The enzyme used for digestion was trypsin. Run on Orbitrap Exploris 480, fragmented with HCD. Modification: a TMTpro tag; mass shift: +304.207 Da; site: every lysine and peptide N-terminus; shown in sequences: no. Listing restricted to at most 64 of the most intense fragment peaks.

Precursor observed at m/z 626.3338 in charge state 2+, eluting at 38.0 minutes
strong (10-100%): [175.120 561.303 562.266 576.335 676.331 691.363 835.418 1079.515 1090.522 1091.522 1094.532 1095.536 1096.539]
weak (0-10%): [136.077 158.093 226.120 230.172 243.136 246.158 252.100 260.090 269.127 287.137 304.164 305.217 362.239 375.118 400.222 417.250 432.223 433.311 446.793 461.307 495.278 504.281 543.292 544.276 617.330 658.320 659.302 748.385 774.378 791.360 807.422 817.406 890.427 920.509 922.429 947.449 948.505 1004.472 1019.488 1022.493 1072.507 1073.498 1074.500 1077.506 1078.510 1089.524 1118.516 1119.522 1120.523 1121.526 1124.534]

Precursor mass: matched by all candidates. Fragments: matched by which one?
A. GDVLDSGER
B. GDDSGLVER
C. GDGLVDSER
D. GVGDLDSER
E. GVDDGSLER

Final answer: E, GVDDGSLER. In terms of matched b and y ions, the counts are 7 for A, 5 for B, 5 for C, 7 for D and 15 for E.

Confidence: 0.99
Ions assigned:
- y5, 561.303
- y1, 175.120
- y6, 676.331
- b6, 835.418
- b4, 691.363
- b3, 576.335
- y2-NH3, 287.137
- b6-H2O, 817.406
- y1-NH3, 158.093
- b5, 748.385
- y5-H2O, 543.292
- b7, 948.505
- b2, 461.307
- a6, 807.422
- b1, 362.239
- y7, 791.360
- intact tag, 305.217
- y6-H2O, 658.320
- y2, 304.164
- precursor-H2O²⁺, 617.330
- y3-NH3, 400.222
- y3, 417.250
- y4, 504.281
- y8, 890.427
- y6-NH3, 659.302
- a7, 920.509
- y5-NH3, 544.276
- internal-LE, 243.136
- a2, 433.311
- internal-DGS, 260.090
- internal-DDGS, 375.118